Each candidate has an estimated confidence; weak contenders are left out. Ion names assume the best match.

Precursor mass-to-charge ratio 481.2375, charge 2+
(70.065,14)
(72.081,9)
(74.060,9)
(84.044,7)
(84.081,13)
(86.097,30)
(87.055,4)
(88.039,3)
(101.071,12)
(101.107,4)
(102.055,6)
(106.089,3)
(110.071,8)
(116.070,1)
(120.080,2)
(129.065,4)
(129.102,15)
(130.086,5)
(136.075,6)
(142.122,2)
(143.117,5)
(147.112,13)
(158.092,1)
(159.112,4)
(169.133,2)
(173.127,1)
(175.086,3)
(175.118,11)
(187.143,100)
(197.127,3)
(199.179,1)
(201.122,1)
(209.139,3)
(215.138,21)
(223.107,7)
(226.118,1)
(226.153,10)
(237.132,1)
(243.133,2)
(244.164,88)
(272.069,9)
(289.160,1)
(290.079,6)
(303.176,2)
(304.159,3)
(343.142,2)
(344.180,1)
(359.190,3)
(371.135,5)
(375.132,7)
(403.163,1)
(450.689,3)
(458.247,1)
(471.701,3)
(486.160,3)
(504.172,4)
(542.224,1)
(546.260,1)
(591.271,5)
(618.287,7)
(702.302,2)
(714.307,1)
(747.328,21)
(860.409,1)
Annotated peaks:
m/z 147.11: y1 +K
m/z 244.16: y2 +P
m/z 359.19: y3 +D
m/z 618.29: y5 +C[Carbamidomethyl]V
m/z 747.33: y6 +E
m/z 860.41: y7 +L
m/z 215.14: b2 +TL
m/z 344.18: b3 +E
m/z 129.10: y1-H2O
m/z 130.09: y1-NH3
m/z 226.15: y2-H2O
m/z 197.13: b2-H2O
m/z 74.06: a1
m/z 187.14: a2
m/z 243.13: internal LE
m/z 272.07: internal EC[Carbamidomethyl]-H2O
m/z 290.08: internal EC[Carbamidomethyl]
m/z 375.13: internal C[Carbamidomethyl]VD
m/z 403.16: internal LEC[Carbamidomethyl]
m/z 504.17: internal EC[Carbamidomethyl]VD
m/z 70.07: imm(P)
m/z 72.08: imm(V)
m/z 84.04: imm(E-H2O)
m/z 84.08: imm(K-NH3)
m/z 86.10: imm(L/I)
m/z 88.04: imm(D)
m/z 101.11: imm(K)
m/z 102.06: imm(E)
Candidates:
* TLEC[Carbamidomethyl]VDPK (99%)
Modifications: carbamidomethylation on C4 | Formula: C40H68N10O15S | Theoretical neutral mass: 960.4586 Da | Bonds covered: 6 of 7 | Neutral mass: 960.460 Da

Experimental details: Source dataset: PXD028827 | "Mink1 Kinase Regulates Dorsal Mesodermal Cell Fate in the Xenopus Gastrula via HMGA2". The origin of the sample is Xenopus tropicalis. Experimental condition: material: whole embryo lysate, soluble fraction; genotype: mink1 crispant; treatment: Cas9 with mink1 sgRNA injection; time: stage 11.5. Spectrometer: LTQ Orbitrap Elite.